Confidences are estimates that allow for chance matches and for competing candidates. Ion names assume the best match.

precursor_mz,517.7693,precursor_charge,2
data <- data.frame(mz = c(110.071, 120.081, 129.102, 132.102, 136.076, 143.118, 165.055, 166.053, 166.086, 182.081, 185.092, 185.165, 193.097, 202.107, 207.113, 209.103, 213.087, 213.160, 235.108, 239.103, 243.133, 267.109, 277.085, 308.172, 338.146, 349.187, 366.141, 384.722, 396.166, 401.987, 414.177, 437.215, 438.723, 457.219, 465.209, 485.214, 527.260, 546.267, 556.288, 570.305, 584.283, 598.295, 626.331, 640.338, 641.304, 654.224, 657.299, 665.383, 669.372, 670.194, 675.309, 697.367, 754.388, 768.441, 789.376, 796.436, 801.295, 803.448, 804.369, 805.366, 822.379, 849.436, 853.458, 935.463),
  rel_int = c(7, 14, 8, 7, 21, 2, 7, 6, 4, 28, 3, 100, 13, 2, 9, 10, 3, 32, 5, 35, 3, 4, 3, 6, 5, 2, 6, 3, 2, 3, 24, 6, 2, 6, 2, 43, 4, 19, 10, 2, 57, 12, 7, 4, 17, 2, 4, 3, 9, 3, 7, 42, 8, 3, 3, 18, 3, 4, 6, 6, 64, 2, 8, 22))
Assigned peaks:
mz,ion
182.081,y1 +Y
239.103,y2 +G
546.267,y5 +HAV
675.309,y6 +E
822.379,y7 +F
935.463,y8 +L
213.160,b2 +VL
626.331,b5 +FEH
697.367,b6 +A
349.187,b6²⁺
796.436,b7 +V
853.458,b8 +G
657.299,y6-H2O
804.369,y7-H2O
185.165,a2
669.372,a6
768.441,a7
209.103,int(HA)
267.109,int(EH)
308.172,int(HAV)
338.146,int(EHA)
396.166,int(FEH-H2O)
414.177,int(FEH)
437.215,int(EHAV)
485.214,int(FEHA)
527.260,int(LFEH)
110.071,imm H
120.081,imm F
136.076,imm Y
Candidates, best first:
- VLFEHAVGY, 99%
Mods: none
Formula: C50H71N11O13
Precursor error: +0.7 ppm
Intensity explained: 70%
Bond coverage: 8 of 8
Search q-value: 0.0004
Protein match: Nucleolar protein 56 (NOP56, O00567)
Protein positions: 6-14
Observed mass: 1033.524 Da
Residues whose order the peaks leave open: none

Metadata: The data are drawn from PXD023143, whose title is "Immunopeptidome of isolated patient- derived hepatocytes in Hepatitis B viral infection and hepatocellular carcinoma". Organism: Homo sapiens. Sample details: extract: HLA-I bound peptides (immunoprecipitation). No enzymatic digestion preceded the measurement of these peptides. MS/MS on Orbitrap Fusion Lumos, fragmentation by HCD.